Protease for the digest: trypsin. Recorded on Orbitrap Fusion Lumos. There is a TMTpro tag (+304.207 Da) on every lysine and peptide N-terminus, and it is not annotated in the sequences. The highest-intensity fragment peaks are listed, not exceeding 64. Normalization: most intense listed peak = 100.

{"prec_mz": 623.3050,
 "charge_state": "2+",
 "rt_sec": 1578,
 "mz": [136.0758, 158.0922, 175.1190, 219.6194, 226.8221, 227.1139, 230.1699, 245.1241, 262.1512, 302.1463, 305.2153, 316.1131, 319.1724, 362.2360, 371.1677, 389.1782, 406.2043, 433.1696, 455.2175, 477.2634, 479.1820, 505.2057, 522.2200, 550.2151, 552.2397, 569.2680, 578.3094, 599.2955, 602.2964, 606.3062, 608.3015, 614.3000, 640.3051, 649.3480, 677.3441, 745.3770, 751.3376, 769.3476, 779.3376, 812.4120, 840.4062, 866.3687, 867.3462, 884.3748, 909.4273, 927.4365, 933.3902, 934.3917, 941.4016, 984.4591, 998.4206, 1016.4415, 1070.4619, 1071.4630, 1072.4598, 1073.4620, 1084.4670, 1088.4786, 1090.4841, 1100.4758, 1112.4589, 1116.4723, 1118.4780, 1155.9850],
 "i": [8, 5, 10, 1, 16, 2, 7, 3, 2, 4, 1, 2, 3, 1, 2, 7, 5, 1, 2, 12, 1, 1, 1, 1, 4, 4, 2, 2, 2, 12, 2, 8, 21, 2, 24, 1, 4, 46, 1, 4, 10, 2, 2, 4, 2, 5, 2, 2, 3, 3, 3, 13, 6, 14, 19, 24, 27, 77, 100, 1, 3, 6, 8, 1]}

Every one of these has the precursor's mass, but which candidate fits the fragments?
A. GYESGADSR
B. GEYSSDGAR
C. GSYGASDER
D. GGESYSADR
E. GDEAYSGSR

E fits best. Matched b and y ions per candidate: 5 for A, 3 for B, 3 for C, 3 for D and 15 for E.

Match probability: 99%
Identified fragments: imm(Y) 136.0758 | y1-NH3 158.0922 | y1 175.1190 | y2-NH3 245.1241 | y2 262.1512 | y3-NH3 302.1463 | whole tag 305.2153 | int. DEA 316.1131 | y3 319.1724 | b1 362.2360 | y4-NH3 389.1782 | y4 406.2043 | b2 477.2634 | y5-NH3 552.2397 | y5 569.2680 | a3 578.3094 | b3 606.3062 | precursor-H2O++ 614.3000 | y6 640.3051 | a4 649.3480 | b4 677.3441 | y7-H2O 751.3376 | y7 769.3476 | a5 812.4120 | b5 840.4062 | y8-H2O 866.3687 | y8-NH3 867.3462 | y8 884.3748 | b6-H2O 909.4273 | b6 927.4365 | b7 984.4591